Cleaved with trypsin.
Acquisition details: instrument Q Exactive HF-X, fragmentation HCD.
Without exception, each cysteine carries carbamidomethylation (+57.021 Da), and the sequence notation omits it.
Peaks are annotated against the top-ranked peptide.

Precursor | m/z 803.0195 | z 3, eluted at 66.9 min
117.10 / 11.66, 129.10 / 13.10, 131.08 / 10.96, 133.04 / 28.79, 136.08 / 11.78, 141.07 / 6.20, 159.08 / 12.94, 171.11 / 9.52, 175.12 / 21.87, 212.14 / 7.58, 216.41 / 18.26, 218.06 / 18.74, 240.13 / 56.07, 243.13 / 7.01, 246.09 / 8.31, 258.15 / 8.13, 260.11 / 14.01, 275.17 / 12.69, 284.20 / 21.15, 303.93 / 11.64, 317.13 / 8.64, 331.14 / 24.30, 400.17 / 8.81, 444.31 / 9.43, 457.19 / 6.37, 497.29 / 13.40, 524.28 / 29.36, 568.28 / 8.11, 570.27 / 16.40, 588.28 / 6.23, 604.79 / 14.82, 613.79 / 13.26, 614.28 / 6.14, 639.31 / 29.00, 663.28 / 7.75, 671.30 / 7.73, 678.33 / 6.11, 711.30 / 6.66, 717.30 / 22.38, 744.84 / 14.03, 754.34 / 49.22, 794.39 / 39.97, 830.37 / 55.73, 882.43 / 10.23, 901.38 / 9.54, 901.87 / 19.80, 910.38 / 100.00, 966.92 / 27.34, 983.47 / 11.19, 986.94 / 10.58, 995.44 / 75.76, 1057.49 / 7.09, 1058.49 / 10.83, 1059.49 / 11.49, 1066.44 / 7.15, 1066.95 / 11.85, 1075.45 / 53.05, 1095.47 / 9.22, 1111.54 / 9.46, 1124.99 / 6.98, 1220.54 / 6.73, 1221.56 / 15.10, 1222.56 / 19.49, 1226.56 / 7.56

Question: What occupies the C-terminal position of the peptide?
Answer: The residue is arginine (R).

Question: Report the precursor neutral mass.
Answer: (m/z − 1.00728) × 3 = 2406.037 Da.

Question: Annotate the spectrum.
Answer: y1 +R 175.12; y4 +FTT 524.28; y5 +D 639.31; y6 +N[+0.9840] 754.34; y7 +K 882.43; y8 +T 983.47; y9 +Q 1111.54; y10 +D 1226.56; y10++ 613.79; y11++ +D 671.30; y12++ +F 744.84; y14++ +GN 830.37; y15++ +C 910.38; y16++ +L 966.92; y17++ +G 995.44; y18++ +C 1075.45; y18+++ 717.30; y19++ +V 1124.99; b2 +GT 159.08; b3 +V 258.15; b6 +CGL 588.28; b10 1066.44; y10-H2O++ 604.79; y15-NH3++ 901.87; b2-H2O 141.07; b3-H2O 240.13; b4-H2O 400.17; b5-H2O 457.19; b6-H2O 570.27; a2 131.08; internal GL 171.11; internal CG 218.06; internal VC 260.11; internal VCG 317.13; internal CGL 331.14; imm(C(cam)) 133.04

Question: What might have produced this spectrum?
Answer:
1. GTVCGLCGNFDDQTKN[+0.9840]DFTTR (confidence 99%)